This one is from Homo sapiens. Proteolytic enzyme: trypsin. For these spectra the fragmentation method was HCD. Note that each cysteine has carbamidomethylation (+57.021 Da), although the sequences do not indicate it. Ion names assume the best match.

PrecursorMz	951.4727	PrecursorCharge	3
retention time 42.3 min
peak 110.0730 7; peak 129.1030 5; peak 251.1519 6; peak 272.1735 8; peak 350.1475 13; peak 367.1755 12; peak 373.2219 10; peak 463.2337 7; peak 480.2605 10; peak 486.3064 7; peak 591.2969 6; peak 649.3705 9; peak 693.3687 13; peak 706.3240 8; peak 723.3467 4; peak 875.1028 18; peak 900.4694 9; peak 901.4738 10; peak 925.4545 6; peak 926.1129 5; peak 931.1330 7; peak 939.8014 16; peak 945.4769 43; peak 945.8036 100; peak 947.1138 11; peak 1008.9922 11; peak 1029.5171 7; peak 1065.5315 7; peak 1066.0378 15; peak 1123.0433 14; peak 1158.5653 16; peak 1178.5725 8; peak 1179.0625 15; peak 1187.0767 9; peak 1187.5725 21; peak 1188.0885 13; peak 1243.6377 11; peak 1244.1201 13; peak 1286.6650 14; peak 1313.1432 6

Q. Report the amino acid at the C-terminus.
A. R, arginine.

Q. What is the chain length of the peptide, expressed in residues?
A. Peptide length = 24 residues.

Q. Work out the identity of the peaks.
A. y2+ +PR 272.17 | y3+ +T 373.22 | y4+ +L 486.31 | y5+ +Y 649.37 | y7+ +NH 900.47 | y8+ +E 1029.52 | y9+ +E 1158.57 | y10+ +K 1286.67 | y11++ +V 693.37 | y17++ 1008.99 | y18++ +L 1065.53 | y19++ +D 1123.04 | y20++ +Q 1187.08 | y22+++ +HL 875.10 | b3+ +QTH 367.18 | b4+ +L 480.26 | b6+ +QD 723.35 | y20-NH3++ 1178.57 | b3-NH3+ 350.15 | b4-NH3+ 463.23 | b5-NH3+ 591.30 | b6-NH3+ 706.32 | precursor-H2O+++ 945.48 | precursor-NH3+++ 945.80 | internal-HL 251.15 | immonium H 110.07 | y7+ M+1 901.47 | y18++ M+1 1066.04 | y20++ M+1 1187.57

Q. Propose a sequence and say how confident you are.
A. QTHLQDLSEATQDVKEENHYLTPR
Confidence: 99%
Runners-up: n/a